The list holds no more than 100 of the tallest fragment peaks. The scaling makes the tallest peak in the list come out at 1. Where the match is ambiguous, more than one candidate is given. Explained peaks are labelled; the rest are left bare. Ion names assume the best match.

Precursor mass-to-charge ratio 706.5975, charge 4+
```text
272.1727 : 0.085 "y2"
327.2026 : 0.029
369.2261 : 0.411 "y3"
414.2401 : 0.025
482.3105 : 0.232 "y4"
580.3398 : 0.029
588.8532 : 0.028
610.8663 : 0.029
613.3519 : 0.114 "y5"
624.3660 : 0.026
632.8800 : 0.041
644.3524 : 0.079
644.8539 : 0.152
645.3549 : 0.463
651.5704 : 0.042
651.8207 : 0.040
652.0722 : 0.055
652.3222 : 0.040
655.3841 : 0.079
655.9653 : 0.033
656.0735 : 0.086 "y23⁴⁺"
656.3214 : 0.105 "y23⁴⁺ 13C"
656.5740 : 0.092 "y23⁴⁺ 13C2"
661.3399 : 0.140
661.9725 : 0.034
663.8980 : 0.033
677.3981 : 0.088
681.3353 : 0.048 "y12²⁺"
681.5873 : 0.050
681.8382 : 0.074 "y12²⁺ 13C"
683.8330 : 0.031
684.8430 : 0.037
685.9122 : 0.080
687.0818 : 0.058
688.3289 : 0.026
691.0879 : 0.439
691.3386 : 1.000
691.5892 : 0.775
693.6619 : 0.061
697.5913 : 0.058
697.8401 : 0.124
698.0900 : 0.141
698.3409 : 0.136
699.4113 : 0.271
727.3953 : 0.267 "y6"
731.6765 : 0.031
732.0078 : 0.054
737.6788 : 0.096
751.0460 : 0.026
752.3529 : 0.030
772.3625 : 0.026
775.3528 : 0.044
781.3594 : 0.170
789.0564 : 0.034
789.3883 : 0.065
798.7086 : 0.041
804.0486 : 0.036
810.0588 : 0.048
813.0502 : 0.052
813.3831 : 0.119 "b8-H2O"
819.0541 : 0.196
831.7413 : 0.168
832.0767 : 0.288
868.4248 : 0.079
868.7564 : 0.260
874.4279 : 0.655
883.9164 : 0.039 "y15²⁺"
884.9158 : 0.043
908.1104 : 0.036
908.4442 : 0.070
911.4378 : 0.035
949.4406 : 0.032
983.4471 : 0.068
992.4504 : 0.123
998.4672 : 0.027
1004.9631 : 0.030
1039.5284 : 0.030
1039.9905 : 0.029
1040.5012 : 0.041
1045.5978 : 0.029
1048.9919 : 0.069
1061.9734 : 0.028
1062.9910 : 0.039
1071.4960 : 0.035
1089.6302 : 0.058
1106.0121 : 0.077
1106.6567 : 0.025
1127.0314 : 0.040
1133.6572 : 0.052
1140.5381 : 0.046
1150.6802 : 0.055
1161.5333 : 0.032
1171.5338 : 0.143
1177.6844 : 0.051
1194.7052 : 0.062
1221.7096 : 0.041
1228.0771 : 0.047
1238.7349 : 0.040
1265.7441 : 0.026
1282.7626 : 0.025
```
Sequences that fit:
1. TTQQDVASLLEEFGPIESINMIPPR plus a calcium ion in place of two protons (+37.947 Da), site not determined: toss-up, 40%
Measured neutral mass: 2822.361 Da

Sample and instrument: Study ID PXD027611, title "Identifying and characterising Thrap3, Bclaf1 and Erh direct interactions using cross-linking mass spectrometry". Taxonomy: Mus musculus. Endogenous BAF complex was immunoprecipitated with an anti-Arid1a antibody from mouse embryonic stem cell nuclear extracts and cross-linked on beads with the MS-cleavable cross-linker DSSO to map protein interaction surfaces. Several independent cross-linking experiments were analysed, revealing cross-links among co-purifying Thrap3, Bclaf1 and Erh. Conditions of this sample: strain: mouse embryonic stem cells; material: nuclear extract; treatment: DSSO cross-linking; extract: anti-ARID1A immunoprecipitation, high-pH reversed-phase fractionated. Protease used: trypsin. Run on Orbitrap Fusion Lumos, fragmented with CID.